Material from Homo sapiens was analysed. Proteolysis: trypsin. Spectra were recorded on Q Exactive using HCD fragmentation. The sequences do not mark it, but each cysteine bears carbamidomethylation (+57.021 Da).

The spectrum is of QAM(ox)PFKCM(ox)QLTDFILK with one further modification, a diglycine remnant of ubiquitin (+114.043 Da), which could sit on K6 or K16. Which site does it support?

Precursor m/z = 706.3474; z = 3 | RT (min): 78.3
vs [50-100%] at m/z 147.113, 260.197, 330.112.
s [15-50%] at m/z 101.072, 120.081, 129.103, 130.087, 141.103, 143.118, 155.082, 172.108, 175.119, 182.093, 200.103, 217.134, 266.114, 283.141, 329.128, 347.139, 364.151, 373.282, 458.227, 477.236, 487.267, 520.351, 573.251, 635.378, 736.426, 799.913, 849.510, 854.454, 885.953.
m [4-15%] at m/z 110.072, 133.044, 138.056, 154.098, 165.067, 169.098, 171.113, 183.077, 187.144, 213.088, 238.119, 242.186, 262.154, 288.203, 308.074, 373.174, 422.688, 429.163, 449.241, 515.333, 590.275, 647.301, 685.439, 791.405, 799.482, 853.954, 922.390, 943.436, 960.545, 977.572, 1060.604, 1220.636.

The signal assigned to y1 at 147.113, y2 at 260.197 and y6 at 736.426 is compatible with K6 and not with K16. K6 carries the modification: QAM(ox)PFK(gg)CM(ox)QLTDFILK.

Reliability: very strong
Fragment ions: a1 at 101.072; immonium F at 120.081; y1-H2O at 129.103; y1-NH3 at 130.087; immonium C(cam) at 133.044; y1 at 147.113; a2 at 172.108; b2-H2O at 182.093; b2-NH3 at 183.077; y3²⁺ at 187.144; b2 at 200.103; y2-H2O at 242.186; y2 at 260.197; b3-CH4SO at 283.141; internal CM(ox) at 308.074; b3-H2O at 329.128; b3-NH3 at 330.112; b3 at 347.139; internal TDF at 364.151; y3 at 373.282; internal QLTD at 458.227; internal LTDF at 477.236; internal PFK(gg) at 487.267; y4 at 520.351; b5-H2O at 573.251; y5 at 635.378; internal PFK(gg)C at 647.301; y6 at 736.426; y7 at 849.510; y13-CH4SO²⁺ at 853.954; y13-CH4SO²⁺ iso1 at 854.454; y13²⁺ at 885.953; internal PFK(gg)CM(ox)Q at 922.390; y8-NH3 at 960.545; y8 at 977.572; y9-CH4SO at 1060.604; y10-CH4SO at 1220.636